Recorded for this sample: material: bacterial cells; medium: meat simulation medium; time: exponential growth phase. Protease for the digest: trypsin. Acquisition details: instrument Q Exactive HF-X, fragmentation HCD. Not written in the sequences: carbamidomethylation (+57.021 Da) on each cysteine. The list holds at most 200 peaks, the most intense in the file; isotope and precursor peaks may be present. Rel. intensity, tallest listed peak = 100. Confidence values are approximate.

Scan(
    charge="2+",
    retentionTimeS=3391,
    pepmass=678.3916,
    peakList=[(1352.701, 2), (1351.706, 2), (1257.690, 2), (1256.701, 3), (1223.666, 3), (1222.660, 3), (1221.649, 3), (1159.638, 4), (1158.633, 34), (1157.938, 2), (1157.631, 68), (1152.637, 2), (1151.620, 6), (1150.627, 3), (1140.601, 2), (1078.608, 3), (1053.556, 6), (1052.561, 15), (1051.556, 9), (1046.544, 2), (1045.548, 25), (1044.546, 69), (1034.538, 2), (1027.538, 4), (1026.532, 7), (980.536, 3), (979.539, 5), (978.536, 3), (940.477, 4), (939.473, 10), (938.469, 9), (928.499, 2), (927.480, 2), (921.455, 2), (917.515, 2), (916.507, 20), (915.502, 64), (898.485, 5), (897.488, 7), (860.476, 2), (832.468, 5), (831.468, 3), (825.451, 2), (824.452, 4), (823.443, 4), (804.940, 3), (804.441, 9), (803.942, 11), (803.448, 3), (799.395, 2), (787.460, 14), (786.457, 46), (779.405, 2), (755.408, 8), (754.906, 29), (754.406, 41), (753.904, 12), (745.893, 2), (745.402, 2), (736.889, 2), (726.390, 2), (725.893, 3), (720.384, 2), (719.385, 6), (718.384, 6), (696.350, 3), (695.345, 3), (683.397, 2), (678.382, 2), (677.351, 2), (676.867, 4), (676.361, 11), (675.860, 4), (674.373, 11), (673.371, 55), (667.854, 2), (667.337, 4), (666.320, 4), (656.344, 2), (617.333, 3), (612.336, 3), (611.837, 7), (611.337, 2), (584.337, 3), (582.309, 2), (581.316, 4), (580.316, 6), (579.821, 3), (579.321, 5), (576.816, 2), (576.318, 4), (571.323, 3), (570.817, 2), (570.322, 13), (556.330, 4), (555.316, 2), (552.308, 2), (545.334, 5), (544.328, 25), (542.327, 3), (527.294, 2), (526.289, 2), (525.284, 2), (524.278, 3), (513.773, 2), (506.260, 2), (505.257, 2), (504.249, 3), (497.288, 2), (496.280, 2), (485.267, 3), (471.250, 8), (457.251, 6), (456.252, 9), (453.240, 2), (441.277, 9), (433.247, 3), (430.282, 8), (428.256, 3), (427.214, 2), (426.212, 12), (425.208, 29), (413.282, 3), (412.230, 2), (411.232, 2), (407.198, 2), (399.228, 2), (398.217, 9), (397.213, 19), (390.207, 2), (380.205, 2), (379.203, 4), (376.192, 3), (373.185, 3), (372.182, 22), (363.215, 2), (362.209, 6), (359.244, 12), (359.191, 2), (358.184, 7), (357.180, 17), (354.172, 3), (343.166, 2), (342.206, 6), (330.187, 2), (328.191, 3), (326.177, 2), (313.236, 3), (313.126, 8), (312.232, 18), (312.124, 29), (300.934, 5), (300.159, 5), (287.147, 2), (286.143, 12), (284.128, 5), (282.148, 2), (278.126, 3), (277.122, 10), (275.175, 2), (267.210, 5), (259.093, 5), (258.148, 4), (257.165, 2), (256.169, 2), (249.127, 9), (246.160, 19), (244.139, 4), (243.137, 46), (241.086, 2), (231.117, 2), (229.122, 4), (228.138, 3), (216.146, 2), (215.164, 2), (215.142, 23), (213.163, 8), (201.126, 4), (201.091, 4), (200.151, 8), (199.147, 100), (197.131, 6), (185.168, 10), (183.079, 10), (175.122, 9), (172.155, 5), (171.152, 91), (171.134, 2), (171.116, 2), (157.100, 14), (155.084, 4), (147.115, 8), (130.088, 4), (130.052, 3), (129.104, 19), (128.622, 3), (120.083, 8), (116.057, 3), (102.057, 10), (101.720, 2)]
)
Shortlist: {"VVLEEIENAIAR": "99%"}
Mods: none; Elemental formula: C59H102N16O20; Calculated mass: 1354.7456 Da; Error: +17.0 ppm; Protein's organism: Carnobacterium divergens; Order taken from the database: none
Fragment matches: 102.057 [imm. E]; 171.152 [a2]; 172.155 [a2 iso1]; 175.122 [y1]; 185.168 [int VL-CO]; 199.147 [b2]; 200.151 [b2 iso1]; 213.163 [int VL]; 215.142 [int LE-CO]; 216.146 [int LE-CO iso1]; 243.137 [int LE]; 244.139 [int LE iso1]; 246.160 [y2]; 256.169 [int AIA]; 312.232 [b3]; 313.236 [b3 iso1]; 342.206 [int VLE]; 354.172 [int LEE-H2O]; 357.180 [int IEN]; 358.184 [int IEN iso1]; 359.244 [y3]; 372.182 [int LEE]; 373.185 [int LEE iso1]; 413.282 [a4]; 430.282 [y4]; 441.277 [b4]; 471.250 [int VLEE]; 485.267 [int LEEI]; 513.773 [y9-H2O++]; 542.327 [a5]; 544.328 [y5]; 545.334 [y5 iso1]; 552.308 [b5-H2O]; 570.322 [b5]; 571.323 [b5 iso1]; 579.321 [y10++]; 579.821 [y10++ iso1]; 656.344 [y6-NH3]; 673.371 [y6]; 674.373 [y6 iso1]; 786.457 [y7]; 787.460 [y7 iso1]; 897.488 [y8-H2O]; 898.485 [y8-H2O iso1]; 915.502 [y8]; 916.507 [y8 iso1]; 917.515 [y8 iso2]; 1026.532 [y9-H2O]; 1027.538 [y9-H2O iso1]; 1044.546 [y9]; 1045.548 [y9 iso1]; 1046.544 [y9 iso2]; 1140.601 [y10-NH3]; 1157.631 [y10]; 1158.633 [y10 iso1]; 1159.638 [y10 iso2]; 1256.701 [y11]